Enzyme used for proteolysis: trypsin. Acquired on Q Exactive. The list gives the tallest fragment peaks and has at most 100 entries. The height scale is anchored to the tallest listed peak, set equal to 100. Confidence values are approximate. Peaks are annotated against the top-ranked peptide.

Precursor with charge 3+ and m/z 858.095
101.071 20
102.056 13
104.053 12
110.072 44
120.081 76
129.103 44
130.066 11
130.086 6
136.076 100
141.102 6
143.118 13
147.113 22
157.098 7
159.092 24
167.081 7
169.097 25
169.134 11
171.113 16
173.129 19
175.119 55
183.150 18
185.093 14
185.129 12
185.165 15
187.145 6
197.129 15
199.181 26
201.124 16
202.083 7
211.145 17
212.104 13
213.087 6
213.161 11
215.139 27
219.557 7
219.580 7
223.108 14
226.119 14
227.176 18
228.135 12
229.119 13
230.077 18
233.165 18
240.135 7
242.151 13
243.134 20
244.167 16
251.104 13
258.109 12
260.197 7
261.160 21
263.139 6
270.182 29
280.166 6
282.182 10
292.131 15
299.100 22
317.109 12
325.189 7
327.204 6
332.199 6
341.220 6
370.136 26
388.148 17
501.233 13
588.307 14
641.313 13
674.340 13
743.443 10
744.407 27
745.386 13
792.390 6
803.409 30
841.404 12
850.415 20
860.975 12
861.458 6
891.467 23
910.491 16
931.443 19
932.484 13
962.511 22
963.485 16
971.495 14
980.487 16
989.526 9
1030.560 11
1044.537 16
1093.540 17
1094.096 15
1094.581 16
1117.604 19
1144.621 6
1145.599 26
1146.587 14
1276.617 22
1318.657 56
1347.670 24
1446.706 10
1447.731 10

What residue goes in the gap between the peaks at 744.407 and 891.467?
The difference is 147.060, which corresponds to phenylalanine (F), residue mass 147.068.

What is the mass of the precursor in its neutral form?
First m/z − 1.00728, then × 3: 2571.263 Da.

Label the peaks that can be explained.
y1 (175.12); y5 (588.31); y7 (744.41); y8 (891.47); y9 (962.51); y10 (1093.54); y12 (1318.66); y13 (1446.71); y14^2 (792.39); b2 (230.08); b3 (317.11); b4 (388.15); b5 (501.23); b15^2 (841.40); b3-H2O (299.10); b4-H2O (370.14); b9-H2O (971.50); a2 (202.08); internal-GVA (228.14); imm Q (101.07); imm M (104.05); imm H (110.07); imm F (120.08)

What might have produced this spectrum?
DNSALIFIDHQPQMAFGVANIDR
Certainty: very strong
Another precursor seems to contribute: GVIVAMTLQEAEEAVR, charge 2, m/z 858.45; its peaks: b2 (157.10); b3 (270.18); y8 (931.44); y9 (1044.54); y11 (1276.62)